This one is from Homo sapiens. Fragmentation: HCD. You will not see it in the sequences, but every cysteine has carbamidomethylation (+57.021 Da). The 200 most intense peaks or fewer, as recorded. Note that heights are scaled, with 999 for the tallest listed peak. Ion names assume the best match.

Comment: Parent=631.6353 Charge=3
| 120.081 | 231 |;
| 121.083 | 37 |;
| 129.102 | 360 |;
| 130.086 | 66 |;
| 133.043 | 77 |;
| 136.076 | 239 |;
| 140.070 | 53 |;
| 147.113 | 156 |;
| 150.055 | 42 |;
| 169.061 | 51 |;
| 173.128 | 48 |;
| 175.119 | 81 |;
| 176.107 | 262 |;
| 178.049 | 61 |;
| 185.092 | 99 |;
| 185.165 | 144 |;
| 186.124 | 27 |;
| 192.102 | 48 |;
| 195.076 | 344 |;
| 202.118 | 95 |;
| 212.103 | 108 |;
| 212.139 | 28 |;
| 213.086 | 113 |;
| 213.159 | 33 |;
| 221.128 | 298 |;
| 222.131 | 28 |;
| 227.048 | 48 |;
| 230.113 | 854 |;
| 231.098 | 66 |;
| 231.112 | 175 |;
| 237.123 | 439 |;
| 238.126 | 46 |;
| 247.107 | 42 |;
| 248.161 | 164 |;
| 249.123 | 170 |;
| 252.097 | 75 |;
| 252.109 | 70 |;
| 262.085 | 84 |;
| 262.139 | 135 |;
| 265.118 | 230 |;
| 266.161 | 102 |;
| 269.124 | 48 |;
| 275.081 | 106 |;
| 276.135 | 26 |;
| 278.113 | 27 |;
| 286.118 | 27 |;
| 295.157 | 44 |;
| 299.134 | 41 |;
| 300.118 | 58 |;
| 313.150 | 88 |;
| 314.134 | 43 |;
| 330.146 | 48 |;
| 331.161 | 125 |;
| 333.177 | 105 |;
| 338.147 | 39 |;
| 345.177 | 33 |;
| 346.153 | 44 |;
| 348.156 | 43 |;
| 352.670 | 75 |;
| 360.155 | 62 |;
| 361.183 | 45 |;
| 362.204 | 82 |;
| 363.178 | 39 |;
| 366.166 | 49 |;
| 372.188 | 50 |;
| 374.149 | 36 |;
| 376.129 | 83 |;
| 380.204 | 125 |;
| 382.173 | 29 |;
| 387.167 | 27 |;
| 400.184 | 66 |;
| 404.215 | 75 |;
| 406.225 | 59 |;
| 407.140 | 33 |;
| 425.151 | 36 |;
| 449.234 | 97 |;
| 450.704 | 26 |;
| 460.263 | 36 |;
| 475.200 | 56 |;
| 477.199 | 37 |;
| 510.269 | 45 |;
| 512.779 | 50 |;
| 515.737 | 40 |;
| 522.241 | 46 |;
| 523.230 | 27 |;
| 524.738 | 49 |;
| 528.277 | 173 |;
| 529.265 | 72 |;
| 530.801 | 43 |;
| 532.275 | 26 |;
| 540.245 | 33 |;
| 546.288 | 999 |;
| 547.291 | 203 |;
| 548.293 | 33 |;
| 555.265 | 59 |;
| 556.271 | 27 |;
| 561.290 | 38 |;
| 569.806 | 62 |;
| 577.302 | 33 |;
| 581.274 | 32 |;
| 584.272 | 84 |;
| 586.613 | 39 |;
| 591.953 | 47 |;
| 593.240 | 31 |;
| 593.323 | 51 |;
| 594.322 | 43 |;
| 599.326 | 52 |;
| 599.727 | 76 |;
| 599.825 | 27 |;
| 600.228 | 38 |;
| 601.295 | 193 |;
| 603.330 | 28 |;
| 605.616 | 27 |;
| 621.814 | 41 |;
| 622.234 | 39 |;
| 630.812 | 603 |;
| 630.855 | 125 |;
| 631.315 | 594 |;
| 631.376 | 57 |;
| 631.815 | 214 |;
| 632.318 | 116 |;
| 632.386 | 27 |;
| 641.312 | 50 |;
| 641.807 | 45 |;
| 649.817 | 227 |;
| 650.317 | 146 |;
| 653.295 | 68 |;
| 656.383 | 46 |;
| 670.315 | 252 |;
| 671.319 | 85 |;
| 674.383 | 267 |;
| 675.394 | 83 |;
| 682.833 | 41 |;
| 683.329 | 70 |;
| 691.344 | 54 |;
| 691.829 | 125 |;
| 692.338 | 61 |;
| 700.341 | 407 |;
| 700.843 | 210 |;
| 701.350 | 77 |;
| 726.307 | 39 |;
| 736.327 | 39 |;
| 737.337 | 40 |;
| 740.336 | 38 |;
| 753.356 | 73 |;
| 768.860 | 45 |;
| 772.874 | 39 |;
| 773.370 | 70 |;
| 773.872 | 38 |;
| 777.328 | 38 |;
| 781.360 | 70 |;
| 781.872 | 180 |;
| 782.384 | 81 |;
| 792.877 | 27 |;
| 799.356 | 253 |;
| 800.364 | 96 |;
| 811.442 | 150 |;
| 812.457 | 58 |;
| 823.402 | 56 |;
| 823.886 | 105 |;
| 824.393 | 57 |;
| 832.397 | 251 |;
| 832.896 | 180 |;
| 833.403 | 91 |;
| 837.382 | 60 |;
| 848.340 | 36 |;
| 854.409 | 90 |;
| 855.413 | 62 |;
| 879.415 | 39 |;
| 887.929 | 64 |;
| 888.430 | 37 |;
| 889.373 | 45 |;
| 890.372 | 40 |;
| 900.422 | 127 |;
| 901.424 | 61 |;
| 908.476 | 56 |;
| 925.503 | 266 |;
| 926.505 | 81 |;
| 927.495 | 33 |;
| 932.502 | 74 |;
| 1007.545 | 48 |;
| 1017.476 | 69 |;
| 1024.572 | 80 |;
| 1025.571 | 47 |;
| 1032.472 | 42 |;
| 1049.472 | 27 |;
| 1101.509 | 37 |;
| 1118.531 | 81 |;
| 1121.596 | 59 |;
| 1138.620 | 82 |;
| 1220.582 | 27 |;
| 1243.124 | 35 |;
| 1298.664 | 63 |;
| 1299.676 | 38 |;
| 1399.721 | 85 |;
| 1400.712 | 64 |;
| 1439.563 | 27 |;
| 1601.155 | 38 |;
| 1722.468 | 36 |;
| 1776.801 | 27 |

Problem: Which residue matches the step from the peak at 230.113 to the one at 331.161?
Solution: The distance between the peaks is 101.048, which fits the residue mass of threonine (T), 101.048.

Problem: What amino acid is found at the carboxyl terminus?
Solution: Lysine, K.

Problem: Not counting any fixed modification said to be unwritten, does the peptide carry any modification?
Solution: None.

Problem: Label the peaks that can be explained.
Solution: y1 (147.11), y2 (248.16), y3 (362.20), y4 (449.23), y5 (546.29), y6 (674.38), y7 (811.44), y7++ (406.23), y9++ (512.78), y10++ (569.81), y11++ (649.82), y12++ (700.34), y13++ (781.87), y14++ (832.40), y14+++ (555.27), b2 (230.11), b3 (331.16), y1-H2O (129.10), y1-NH3 (130.09), y3-NH3 (345.18), y5-H2O (528.28), y5-NH3 (529.27), y10-NH3++ (561.29), y12-NH3++ (691.83), y13-H2O++ (772.87), y14-NH3++ (823.89), b2-H2O (212.10), b2-NH3 (213.09), b3-H2O (313.15), b3-NH3 (314.13), b4-NH3 (477.20), a2 (202.12), PS internal (185.09), TY-CO internal (237.12), TY-H2O internal (247.11), NH internal (252.11), TC internal (262.09), TY internal (265.12), HK internal (266.16), CN internal (275.08), PSN internal (299.13), TYT-H2O internal (348.16), TYT internal (366.17), CNV internal (374.15), TCN internal (376.13), NHK internal (380.20), PSNT internal (400.18), YTC-H2O internal (407.14), YTC internal (425.15), TCNV internal (475.20), Imm-C(cam) (133.04), Imm-Y (136.08), TY-CO internal 13C (238.13), y5 13C (547.29), y5 13C2 (548.29), y11++ 13C (650.32), y12++ 13C (700.84), y12++ 13C2 (701.35), y13-H2O++ 13C (773.37), y13-H2O++ 13C2 (773.87), y14-NH3++ 13C (824.39), y14++ 13C (832.90), y14++ 13C2 (833.40)

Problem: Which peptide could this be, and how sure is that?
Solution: TQTYTCNVNHKPSNTK - 0.99